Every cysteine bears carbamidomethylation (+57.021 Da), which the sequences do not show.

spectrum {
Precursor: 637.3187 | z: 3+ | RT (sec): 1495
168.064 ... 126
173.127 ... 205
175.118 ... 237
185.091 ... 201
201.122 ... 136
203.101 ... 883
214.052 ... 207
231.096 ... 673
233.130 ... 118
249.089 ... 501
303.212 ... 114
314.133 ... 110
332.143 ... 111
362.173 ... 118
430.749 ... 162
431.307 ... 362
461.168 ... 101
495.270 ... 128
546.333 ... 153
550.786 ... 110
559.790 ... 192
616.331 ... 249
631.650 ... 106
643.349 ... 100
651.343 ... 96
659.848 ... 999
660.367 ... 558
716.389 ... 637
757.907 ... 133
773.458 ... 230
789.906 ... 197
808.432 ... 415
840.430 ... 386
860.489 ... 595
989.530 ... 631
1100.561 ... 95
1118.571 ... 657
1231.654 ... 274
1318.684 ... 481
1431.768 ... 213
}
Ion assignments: 175.118: y1 +R, 303.212: y2 +K, 431.307: y3 +K, 546.333: y4 +D, 773.458: y6 +IN, 860.489: y7 +S, 430.749: y7^2+, 989.530: y8 +E, 495.270: y8^2+, 1118.571: y9 +E, 559.790: y9^2+, 1231.654: y10 +L, 616.331: y10^2+, 1318.684: y11 +S, 659.848: y11^2+, 1431.768: y12 +I, 716.389: y12^2+, 789.906: y13^2+ +M[Oxidation], 840.430: y14^2+ +T, 231.096: b2 +TE, 332.143: b3 +T, 643.349: y5-NH3, 1100.561: y9-H2O, 550.786: y9-H2O^2+, 757.907: y13-CH4SO^2+, 808.432: y14-CH4SO^2+, 314.133: b3-H2O, 461.168: b4-H2O, 203.101: a2, 631.650: parent-NH3^3+, 173.127: int(IS-CO), 201.122: int(IS), 249.089: int(TM[Oxidation]), 362.173: int(TM[Oxidation]I)
Top hit: TETM[Oxidation]ISLEESINDKKR (99%)
Modifications: oxidation on M4 | Molecular formula: C78H136N22O31S | Error: -6.3 ppm | Matched intensity: 89% | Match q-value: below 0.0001 | Residues the ladder does not order: T1-E2, I11-N12

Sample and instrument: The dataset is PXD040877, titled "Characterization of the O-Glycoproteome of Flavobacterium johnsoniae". The biological material was derived from Flavobacterium johnsoniae UW101. The sample: strain: UW101; material: soluble fraction; extract: SDS-PAGE gel bands, trypsin digest. Enzyme used for proteolysis: trypsin. The spectra were recorded on Orbitrap Fusion Lumos.